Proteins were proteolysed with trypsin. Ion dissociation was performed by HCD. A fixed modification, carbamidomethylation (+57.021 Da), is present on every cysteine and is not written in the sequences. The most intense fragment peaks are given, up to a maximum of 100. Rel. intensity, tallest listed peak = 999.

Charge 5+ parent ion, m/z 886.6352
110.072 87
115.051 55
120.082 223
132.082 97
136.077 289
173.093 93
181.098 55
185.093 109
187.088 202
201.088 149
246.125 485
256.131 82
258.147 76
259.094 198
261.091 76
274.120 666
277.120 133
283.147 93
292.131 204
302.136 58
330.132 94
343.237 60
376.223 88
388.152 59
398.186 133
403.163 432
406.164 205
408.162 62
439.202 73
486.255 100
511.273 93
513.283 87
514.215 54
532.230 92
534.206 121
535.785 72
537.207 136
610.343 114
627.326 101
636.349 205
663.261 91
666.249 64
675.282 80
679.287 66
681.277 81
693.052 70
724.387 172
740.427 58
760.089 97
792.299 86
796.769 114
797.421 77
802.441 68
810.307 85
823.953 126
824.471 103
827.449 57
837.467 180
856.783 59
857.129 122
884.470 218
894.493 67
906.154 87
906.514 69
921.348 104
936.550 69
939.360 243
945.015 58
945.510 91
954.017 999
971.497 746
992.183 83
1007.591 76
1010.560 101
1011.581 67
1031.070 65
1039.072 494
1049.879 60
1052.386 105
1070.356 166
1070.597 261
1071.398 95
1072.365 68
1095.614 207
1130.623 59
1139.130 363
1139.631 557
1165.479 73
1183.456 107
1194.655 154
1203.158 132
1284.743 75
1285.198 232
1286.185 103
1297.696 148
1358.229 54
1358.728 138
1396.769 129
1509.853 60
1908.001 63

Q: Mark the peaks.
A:
376.22	y4
513.28	y5 +H
627.33	y6 +N
827.45	y8 +SL
884.47	y9 +G
971.50	y10 +S
486.26	y10++
535.79	y11++ +V
1297.70	y13 +NI
1396.77	y14 +V
1509.85	y15 +I
823.95	y16++ +H
954.02	y18++ +PY
636.35	y18+++
1010.56	y19++ +I
1039.07	y20++ +G
693.05	y20+++
1095.61	y21++ +L
1139.13	y22++ +S
1203.16	y23++ +Q
802.44	y23+++
1358.23	y25++ +FY
274.12	b2 +SW
403.16	b3 +E
534.21	b4 +M
681.28	b5 +F
939.36	b7 +EE
945.02	y18-H2O++
945.51	y18-NH3++
1130.62	y22-NH3++
1194.66	y23-NH3++
663.26	b5-H2O
792.30	b6-H2O
921.35	b7-H2O
1052.39	b8-H2O
1165.48	b9-H2O
246.13	a2
173.09	internal TA
201.09	internal AE
258.15	internal SLG
259.09	internal EE
261.09	internal EM
277.12	internal FE
292.13	internal YQ
302.14	internal TAE
330.13	internal AEE
388.15	internal FEE-H2O
398.19	internal PYH
406.16	internal FEE
408.16	internal EMF
439.20	internal FYQ
511.27	internal IPYH
537.21	internal EMFE
610.34	internal PYHIV
724.39	internal PYHIVN
110.07	Imm-H
120.08	Imm-F
136.08	Imm-Y
1139.63	y22++ M+1
1358.73	y25++ M+1

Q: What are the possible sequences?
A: SWEMFEEMITTAEEFYQSLGIPYHIVNIVSGSLNHAASK, secure